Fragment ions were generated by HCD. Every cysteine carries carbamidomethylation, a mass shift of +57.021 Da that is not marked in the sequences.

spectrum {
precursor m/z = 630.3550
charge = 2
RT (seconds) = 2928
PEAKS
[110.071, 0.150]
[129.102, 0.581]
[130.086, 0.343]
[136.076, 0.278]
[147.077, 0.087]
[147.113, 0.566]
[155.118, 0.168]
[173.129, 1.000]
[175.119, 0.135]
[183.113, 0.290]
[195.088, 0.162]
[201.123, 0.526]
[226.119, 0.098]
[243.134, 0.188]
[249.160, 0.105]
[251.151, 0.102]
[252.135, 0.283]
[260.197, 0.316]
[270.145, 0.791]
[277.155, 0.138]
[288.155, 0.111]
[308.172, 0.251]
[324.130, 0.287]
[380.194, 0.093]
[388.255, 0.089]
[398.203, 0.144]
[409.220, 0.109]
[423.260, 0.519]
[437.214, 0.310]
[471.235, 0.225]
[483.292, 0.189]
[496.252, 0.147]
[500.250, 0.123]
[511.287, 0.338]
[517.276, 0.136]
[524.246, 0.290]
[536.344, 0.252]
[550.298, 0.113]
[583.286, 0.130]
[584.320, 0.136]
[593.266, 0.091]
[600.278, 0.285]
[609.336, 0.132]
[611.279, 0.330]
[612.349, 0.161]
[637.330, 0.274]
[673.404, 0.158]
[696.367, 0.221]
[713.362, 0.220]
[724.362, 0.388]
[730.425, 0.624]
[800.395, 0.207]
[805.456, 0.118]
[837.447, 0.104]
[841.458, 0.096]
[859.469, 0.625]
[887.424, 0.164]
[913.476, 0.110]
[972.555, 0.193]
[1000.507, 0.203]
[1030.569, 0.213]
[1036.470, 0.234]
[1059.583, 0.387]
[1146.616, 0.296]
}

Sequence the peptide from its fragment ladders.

Precursor m/z 630.3550 at 2+ works out to 1258.695 Da neutral mass.

The y-ion series, read from the C-terminus, with a start of 19.018 (water plus a proton):
y1 147.113: +128.095 = K
y2 260.197: +113.084 = L/I
y3 423.260: +163.063 = Y
y4 536.344: +113.084 = L/I
y5 673.404: +137.060 = H
y6 730.425: +57.021 = G
y7 859.469: +129.044 = E
y8 972.555: +113.086 = L/I
y9 1059.583: +87.028 = S
y10 1146.616: +87.033 = S
Step from the last y ion to MH+: 113.09 = L/I

Take a proton (1.007) as the start and read the b series from the N-terminus:
b2 201.123: +200.116 = a gap that may be L/I + S, or T + V (this step gives no order)
b3 288.155: +87.032 = S
b? 724.362: +436.207 = an unresolved gap
b? 837.447: +113.085 = L/I
b? 1000.507: +163.060 = Y
The last b ion falls 241.19 short of MH+ minus water, which corresponds to a gap that may be K + L/I (this step gives no order)

Peptide match LSSLEGHIYLK; calc. mass 1258.692 Da. Note that the steps do not separate L from I.

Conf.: 0.99
Fragment assignments:
ion	m/z
y1	147.113
y2	260.197
y3	423.260
y4	536.344
y5	673.404
y6	730.425
y7	859.469
y8	972.555
y9	1059.583
y10	1146.616
b2	201.123
b3	288.155
b7	724.362
b8	837.447
b9	1000.507
y1-H2O	129.102
y1-NH3	130.086
y7-H2O	841.458
b2-H2O	183.113
b3-H2O	270.145
a2	173.129
a7	696.367
internal-GH	195.088
internal-LE	243.134
internal-IY-CO	249.160
internal-HI	251.151
internal-IY	277.155
internal-GHI	308.172
internal-EGH	324.130
internal-LEGH	437.214
internal-GHIY	471.235
Imm-H	110.071
Imm-Y	136.076